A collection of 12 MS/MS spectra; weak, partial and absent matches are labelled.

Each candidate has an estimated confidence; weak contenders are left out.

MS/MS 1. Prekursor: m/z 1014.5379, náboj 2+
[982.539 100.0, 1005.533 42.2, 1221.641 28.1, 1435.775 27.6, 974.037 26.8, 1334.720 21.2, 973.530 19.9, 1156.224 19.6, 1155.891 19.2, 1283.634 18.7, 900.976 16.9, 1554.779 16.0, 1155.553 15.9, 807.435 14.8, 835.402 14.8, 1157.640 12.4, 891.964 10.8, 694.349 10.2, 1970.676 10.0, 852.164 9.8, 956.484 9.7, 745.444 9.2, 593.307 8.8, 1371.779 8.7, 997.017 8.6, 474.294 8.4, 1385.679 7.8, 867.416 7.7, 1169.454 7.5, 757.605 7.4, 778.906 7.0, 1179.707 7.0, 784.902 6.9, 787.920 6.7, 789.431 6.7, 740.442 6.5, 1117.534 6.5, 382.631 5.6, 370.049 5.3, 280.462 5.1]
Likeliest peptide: VQVEHTITEM[Oxidation]VTGIDIVK (90%)
Peak annotations: y4 (474.294), b5 (593.307), b6 (694.349), y7 (745.444), b7-H2O (789.431), b7 (807.435), b15^2+ (835.402), b16^2+ (891.964), y16^2+ (900.976), y17-NH3^2+ (956.484), y9-H2O (973.530), p-CH4SO^2+ (982.539), p-H2O^2+ (1005.533), y11-CH4SO (1157.640), y11 (1221.641), b11 (1283.634), y12 (1334.720), y13-CH4SO (1371.779), y13 (1435.775), b14 (1554.779)

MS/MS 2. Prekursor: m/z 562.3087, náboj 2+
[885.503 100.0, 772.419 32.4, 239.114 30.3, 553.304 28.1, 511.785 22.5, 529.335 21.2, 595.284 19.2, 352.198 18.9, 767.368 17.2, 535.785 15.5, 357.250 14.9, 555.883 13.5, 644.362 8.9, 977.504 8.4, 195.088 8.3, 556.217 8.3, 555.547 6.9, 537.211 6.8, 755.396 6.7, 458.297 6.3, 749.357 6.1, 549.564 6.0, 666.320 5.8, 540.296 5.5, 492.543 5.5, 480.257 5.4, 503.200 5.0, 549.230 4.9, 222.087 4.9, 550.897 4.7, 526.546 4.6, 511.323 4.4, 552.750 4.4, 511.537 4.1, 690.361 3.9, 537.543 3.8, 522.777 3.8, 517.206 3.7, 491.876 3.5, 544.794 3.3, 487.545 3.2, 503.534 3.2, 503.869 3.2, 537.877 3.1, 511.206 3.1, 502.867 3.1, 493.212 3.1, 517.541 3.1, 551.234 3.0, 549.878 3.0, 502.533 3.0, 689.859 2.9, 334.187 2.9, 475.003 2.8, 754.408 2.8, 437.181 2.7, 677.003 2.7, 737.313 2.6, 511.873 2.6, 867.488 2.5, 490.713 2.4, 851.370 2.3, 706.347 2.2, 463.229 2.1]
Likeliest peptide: THLQDATPIK (99%)
Peak annotations: b2 (239.114), b3-H2O (334.187), b3 (352.198), y3 (357.250), y4 (458.297), b4-NH3 (463.229), b4 (480.257), y5-H2O (511.323), y9^2+ (511.785), y5 (529.335), p-H2O^2+ (553.304), b5 (595.284), y6 (644.362), b6 (666.320), b7-H2O (749.357), y7-H2O (754.408), y7-NH3 (755.396), b7 (767.368), y7 (772.419), y8-H2O (867.488), y8 (885.503), b9 (977.504)

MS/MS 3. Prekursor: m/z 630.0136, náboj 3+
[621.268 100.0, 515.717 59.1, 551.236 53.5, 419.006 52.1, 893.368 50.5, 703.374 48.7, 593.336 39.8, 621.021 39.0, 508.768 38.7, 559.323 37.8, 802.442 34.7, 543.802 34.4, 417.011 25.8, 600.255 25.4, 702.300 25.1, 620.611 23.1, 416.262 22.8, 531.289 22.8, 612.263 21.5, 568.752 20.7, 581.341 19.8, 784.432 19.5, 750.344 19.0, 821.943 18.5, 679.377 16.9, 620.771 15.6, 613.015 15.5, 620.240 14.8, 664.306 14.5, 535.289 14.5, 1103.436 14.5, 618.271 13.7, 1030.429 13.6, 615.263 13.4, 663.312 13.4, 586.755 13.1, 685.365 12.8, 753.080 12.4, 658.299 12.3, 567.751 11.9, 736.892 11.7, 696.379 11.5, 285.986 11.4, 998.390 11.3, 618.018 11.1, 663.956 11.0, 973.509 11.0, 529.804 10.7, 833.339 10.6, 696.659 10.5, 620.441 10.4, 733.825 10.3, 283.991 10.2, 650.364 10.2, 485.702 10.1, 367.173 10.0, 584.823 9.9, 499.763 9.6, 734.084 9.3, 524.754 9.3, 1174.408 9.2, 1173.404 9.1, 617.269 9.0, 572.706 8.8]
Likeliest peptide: FKNDQINILVATDVAAR (90%)
Peak annotations: y4 (416.262), y5 (531.289), b9-NH3^2+ (535.289), b9^2+ (543.802), b10-NH3^2+ (584.823), b10^2+ (593.336), b12^2+ (679.377), y7-H2O (685.365), y7 (703.374), b13^2+ (736.892), y8-H2O (784.432), y8 (802.442), b15^2+ (821.943), b8 (973.509)

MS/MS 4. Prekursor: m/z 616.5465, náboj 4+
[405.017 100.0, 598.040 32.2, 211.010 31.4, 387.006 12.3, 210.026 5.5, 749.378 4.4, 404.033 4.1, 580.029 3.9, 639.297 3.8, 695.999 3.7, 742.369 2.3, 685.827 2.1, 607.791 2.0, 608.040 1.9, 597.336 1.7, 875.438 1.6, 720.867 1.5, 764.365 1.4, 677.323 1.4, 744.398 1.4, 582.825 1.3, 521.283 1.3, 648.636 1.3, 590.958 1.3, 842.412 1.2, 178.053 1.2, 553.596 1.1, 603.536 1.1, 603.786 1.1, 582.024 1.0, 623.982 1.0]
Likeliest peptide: QANVDAIHPGYGFLSENEQFAR (60%)
Peak annotations: y4 (521.283), b12-NH3^2+ (603.786), b13-NH3^2+ (677.323), b13^2+ (685.827), b14^2+ (742.369), y6 (764.365)

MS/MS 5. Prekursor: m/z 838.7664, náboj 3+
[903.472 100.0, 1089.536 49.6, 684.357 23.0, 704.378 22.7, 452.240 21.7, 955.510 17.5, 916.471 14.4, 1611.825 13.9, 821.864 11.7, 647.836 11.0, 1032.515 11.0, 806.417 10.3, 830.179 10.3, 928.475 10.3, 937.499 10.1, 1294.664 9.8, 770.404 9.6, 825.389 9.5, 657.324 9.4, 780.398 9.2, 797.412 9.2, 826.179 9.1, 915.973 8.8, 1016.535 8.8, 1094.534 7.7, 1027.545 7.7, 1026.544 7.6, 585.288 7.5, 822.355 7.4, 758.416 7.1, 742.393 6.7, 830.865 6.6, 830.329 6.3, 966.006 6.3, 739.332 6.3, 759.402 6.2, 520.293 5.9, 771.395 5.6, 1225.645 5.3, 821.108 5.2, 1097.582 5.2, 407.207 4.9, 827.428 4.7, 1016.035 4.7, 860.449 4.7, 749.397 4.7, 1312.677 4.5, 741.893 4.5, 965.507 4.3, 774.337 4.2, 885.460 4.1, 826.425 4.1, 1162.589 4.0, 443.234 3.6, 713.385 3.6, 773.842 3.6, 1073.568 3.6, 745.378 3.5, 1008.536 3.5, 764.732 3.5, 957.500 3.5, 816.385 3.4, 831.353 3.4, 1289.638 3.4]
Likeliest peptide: VEVGEAVGTIAAQSIGEPGTQLTMR (99%)
Peak annotations: y3 (407.207), y8-H2O^2+ (443.234), y8^2+ (452.240), y4 (520.293), b6 (585.288), b7 (684.357), y6 (749.397), y15-H2O^2+ (771.395), y15^2+ (780.398), y7 (806.417), y8-H2O (885.460), y8 (903.472), y18^2+ (915.973), y18^2+ 13C (916.471), b10-H2O (937.499), b10 (955.510), y19^2+ (965.507), y19^2+ 13C (966.006), b11-H2O (1008.536), b11 (1026.544), b11 13C (1027.545), y9 (1032.515), y10 (1089.536), b12 (1097.582), b13 (1225.645), b14-H2O (1294.664), b14 (1312.677), b17 (1611.825)

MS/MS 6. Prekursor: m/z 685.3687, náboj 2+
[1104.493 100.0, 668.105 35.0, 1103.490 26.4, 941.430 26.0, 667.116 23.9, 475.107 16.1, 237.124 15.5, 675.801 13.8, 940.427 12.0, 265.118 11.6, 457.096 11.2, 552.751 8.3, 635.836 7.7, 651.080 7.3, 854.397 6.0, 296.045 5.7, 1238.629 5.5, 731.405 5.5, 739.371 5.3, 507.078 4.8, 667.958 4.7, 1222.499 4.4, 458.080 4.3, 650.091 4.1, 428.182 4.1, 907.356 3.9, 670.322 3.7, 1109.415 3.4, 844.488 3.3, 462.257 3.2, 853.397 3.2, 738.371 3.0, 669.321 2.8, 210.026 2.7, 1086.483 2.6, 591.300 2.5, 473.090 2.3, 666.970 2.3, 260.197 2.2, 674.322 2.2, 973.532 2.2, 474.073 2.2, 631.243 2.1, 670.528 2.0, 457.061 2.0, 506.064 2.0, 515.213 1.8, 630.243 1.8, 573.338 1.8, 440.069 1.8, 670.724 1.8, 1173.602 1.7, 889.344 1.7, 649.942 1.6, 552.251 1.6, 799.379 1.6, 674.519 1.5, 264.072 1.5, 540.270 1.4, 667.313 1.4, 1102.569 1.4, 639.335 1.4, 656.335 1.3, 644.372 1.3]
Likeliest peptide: VPAEEISAGDIIR (90%)
Peak annotations: y5 (573.338), y12^2+ (635.836), b6 (639.335), y6 (644.372), y7 (731.405), y8 (844.488), y9 (973.532), y10 (1102.569), y11 (1173.602)

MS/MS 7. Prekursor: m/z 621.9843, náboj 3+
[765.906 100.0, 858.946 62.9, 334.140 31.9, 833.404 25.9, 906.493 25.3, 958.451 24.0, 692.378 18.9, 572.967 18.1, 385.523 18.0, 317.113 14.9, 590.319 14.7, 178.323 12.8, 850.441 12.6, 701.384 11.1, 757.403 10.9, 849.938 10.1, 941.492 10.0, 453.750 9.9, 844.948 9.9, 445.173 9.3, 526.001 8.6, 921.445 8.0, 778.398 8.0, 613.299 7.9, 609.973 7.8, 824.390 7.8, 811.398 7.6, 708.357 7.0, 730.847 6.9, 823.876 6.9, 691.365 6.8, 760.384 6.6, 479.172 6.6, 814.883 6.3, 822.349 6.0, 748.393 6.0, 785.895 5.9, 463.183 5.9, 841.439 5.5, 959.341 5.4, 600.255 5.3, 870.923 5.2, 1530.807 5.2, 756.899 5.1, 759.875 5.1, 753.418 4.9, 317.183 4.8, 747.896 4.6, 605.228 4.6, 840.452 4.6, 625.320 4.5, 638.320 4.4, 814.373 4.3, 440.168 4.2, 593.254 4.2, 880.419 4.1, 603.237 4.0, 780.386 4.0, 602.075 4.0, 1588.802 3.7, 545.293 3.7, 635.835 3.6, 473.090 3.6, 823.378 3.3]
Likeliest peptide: VVYDITSKPPSTIEWE (99%)
Peak annotations: int TSK (317.183), y2 (334.140), y3-H2O (445.173), b8^2+ (453.750), y3 (463.183), b5 (590.319), int PPSTIE (625.320), b12-H2O^2+ (635.835), b6 (691.365), b13-H2O^2+ (692.378), b13^2+ (701.384), b14-H2O^2+ (756.899), b7-H2O (760.384), b14^2+ (765.906), b7 (778.398), y14^2+ (833.404), b15-H2O^2+ (849.938), b15-H2O^2+ 13C (850.441), b15^2+ (858.946), b8 (906.493), y8 (958.451), b14 (1530.807)

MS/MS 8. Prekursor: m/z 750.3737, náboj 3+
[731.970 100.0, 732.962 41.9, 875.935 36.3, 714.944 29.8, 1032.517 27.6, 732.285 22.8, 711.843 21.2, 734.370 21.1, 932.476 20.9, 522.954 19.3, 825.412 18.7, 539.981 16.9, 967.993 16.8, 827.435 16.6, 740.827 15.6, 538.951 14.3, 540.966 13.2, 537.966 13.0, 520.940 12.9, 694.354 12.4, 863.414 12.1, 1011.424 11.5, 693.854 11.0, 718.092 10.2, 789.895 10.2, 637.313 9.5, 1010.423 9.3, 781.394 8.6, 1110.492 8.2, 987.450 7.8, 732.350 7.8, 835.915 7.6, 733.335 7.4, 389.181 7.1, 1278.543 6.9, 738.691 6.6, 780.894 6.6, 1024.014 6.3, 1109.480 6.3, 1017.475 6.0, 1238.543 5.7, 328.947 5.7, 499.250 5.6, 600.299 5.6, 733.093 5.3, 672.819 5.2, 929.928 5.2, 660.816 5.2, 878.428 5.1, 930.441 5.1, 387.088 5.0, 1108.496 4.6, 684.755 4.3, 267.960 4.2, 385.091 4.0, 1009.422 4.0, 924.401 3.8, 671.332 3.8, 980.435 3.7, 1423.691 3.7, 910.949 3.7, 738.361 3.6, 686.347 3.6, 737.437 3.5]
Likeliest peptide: GQEALTARPGEYLEPVDFEK (99%)
Peak annotations: b5 (499.250), b6 (600.299), y5 (637.313), b7 (671.332), b13^2+ (693.854), b13^2+ 13C (694.354), y12^2+ (711.843), y6 (734.370), y13-H2O^2+ (780.894), y13-H2O^2+ 13C (781.394), y13^2+ (789.895), y14^2+ (825.412), b8 (827.435), y7 (863.414), y15^2+ (875.935), y16^2+ (932.476), y17^2+ (967.993), y18^2+ (1032.517)

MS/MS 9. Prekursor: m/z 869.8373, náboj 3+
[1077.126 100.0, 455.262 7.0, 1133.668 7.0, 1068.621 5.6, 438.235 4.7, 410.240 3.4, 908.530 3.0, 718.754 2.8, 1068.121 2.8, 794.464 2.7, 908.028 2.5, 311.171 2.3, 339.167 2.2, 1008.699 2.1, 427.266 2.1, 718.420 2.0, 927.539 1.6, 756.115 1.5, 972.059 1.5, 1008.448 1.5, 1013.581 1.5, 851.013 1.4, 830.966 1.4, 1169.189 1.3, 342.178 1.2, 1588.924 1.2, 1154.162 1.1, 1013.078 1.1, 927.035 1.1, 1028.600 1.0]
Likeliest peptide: VGNALPLQNIPVGTVVHNIELKPGK (90%)
Peak annotations: b4 (342.178), a5 (427.266), b5-NH3 (438.235), b5 (455.262), y15^2+ (794.464), y16^2+ (851.013), y17^2+ (908.028), y17^2+ 13C (908.530), y18^2+ (972.059), y19^2+ (1028.600), y20-H2O^2+ (1068.121), y20-NH3^2+ (1068.621), y20^2+ (1077.126), y21^2+ (1133.668), b22^2+ (1154.162), y22^2+ (1169.189)

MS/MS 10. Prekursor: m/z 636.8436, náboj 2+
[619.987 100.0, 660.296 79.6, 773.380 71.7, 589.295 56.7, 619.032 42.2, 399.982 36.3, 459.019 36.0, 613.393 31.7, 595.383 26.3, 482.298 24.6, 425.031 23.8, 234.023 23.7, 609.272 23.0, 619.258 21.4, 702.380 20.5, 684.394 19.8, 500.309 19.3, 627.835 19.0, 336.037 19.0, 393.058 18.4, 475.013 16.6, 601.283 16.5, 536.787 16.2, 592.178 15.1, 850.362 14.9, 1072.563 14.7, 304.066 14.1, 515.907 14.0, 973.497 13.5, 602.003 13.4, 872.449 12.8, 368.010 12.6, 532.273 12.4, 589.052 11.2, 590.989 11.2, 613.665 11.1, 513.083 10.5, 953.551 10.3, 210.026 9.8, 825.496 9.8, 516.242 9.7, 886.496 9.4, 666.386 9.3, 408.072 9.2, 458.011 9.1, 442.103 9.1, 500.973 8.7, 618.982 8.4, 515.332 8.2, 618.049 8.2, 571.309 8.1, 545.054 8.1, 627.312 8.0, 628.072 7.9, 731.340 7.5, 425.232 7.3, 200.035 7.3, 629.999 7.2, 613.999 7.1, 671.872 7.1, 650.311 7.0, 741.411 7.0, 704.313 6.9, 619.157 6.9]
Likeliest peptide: GESIAIIGPSGSGK (90%)
Peak annotations: y6 (532.273), b6 (571.309), y7 (589.295), p-H2O^2+ (627.835), b7-H2O (666.386), b7 (684.394), y8 (702.380), b8 (741.411), y10 (886.496)

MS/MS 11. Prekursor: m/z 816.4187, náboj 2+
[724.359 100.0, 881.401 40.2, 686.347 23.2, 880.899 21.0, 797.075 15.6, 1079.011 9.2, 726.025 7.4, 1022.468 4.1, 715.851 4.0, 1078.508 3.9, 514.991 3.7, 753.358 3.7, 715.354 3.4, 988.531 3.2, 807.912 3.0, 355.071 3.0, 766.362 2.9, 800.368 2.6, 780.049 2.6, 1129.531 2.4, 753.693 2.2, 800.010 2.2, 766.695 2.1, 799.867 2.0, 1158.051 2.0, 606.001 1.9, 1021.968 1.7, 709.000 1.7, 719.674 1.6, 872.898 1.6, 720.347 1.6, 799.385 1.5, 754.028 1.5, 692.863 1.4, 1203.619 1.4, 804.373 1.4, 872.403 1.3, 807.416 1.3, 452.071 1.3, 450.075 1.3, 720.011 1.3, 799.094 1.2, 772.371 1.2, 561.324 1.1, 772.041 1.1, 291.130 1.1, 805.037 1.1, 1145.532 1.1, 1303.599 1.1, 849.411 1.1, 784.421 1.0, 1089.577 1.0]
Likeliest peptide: ALPM[Oxidation]NTGAEAVETALK (90%)
Peak annotations: y5 (561.324), y14-H2O^2+ (715.354), y14-NH3^2+ (715.851), y14^2+ (724.359), b8 (772.371), p-CH4SO^2+ (784.421), p-H2O^2+ (807.416), p-NH3^2+ (807.912), y10 (988.531), y11 (1089.577), y12 (1203.619)

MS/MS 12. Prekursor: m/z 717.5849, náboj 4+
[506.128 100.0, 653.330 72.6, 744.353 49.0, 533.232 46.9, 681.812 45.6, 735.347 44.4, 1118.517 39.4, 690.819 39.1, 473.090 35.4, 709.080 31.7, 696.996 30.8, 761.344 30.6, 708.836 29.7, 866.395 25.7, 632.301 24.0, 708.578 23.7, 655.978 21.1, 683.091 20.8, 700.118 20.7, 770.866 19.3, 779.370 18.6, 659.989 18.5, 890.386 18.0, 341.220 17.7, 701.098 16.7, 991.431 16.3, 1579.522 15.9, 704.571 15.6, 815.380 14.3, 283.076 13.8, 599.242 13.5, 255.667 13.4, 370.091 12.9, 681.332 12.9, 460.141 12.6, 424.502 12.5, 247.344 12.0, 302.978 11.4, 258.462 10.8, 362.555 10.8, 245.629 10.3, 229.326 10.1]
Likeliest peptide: EEPAKEEAPAEQAPVATQTEEVDENR (60%)
Peak annotations: y4 (533.232), y5 (632.301), b13-H2O^2+ (681.812), b13^2+ (690.819), y13-H2O^2+ (735.347), y13^2+ (744.353), y6 (761.344), y14-H2O^2+ (770.866), b8-H2O (866.395), y7 (890.386), y8 (991.431), b21^2+ (1118.517)

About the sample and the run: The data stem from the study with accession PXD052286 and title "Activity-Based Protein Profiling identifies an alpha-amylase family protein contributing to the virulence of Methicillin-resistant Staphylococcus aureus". Species of origin: Staphylococcus aureus. The sample: strain: USA300 JE2; material: cells; medium: tryptic soy agar with 100 mM MgCl2; time: 24 h growth; extract: streptavidin enrichment of probe-labelled proteins. The protease used was trypsin. Spectra were acquired by CID fragmentation; the instrument was LTQ Orbitrap.